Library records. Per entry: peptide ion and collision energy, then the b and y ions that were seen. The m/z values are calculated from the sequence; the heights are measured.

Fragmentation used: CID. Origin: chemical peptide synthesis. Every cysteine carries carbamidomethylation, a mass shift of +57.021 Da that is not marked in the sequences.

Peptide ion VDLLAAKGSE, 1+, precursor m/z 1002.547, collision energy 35
328.19 4 b3
420.21 44 y4
441.27 4 b4
491.25 36 y5
512.31 33 b5
562.28 19 y6
583.34 77 b6
675.37 8 y7
711.44 26 b7
768.46 60 b8
788.45 100 y8
855.49 90 b9
903.48 4 y9

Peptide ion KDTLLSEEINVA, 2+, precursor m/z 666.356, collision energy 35
303.17 1 y3
416.25 1 y4
458.26 4 b4
515.28 1 b9^2+
545.29 2 y5
571.34 22 b5
572.30 16 b10^2+
621.83 100 b11^2+
658.38 5 b6
761.37 8 y7
787.42 6 b7
874.45 3 y8
916.46 4 b8
1029.55 11 b9
1143.59 11 b10

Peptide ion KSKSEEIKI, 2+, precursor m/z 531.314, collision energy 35
216.13 3 b2
260.20 12 y2
344.23 4 b3
373.28 21 y3
401.72 4 b7^2+
431.26 4 b4
465.77 100 b8^2+
467.27 13 y8^2+
502.32 6 y4
560.30 4 b5
689.35 35 b6
718.40 8 y6
802.43 54 b7
846.49 4 y7
930.53 1 b8
933.53 18 y8

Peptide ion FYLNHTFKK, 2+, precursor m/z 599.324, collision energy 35
262.17 2 y4^2+
275.21 7 y2
311.14 61 b2
330.70 1 y5^2+
387.72 3 y6^2+
422.28 19 y3
424.22 11 b3
444.26 52 y7^2+
462.22 1 b7^2+
523.32 31 y4
525.79 45 y8^2+
526.27 31 b8^2+
538.27 6 b4
660.38 32 y5
675.32 21 b5
774.43 69 y6
776.37 25 b6
887.51 100 y7
923.44 39 b7
1050.57 11 y8
1051.54 62 b8

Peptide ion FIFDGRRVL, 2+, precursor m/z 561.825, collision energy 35
261.16 14 b2
300.70 100 y5^2+
358.21 7 y6^2+
387.27 7 y3
408.23 2 b3
431.75 17 y7^2+
446.74 25 b7^2+
488.29 7 y8^2+
496.28 25 b8^2+
523.26 8 b4
543.37 3 y4
600.39 14 y5
715.42 2 y6
736.38 3 b6
862.49 3 y7

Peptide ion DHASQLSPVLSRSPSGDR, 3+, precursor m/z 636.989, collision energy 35
253.09 19 b2
324.13 11 b3
411.16 2 b4
431.21 1 y8^2+
539.22 3 b5
585.81 9 y11^2+
618.28 2 y6
629.33 23 y12^2+
652.30 4 b6
685.87 26 y13^2+
739.34 2 b7
749.90 15 y14^2+
793.42 79 y15^2+
828.94 100 y16^2+
867.92 6 b17^2+

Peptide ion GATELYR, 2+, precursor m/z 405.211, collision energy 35
129.07 4 b2
175.12 8 y1
230.11 10 b3
338.18 26 y2
341.18 100 y5^2+
359.16 13 b4
376.70 3 y6^2+
451.27 28 y3
472.24 26 b5
580.31 24 y4
635.30 11 b6
681.36 30 y5

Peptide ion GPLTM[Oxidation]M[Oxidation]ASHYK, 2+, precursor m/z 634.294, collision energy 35
268.17 17 b3
310.18 50 y2
369.21 33 b4
447.24 50 y3
500.71 100 y8^2+
516.25 17 b5
534.27 83 y4
557.26 50 y9^2+
561.24 33 b10^2+
605.30 67 y5
605.78 83 y10^2+
734.32 33 b7
752.34 67 y6
821.35 33 b8
899.38 67 y7
958.41 83 b9
1000.42 100 y8
1121.48 50 b10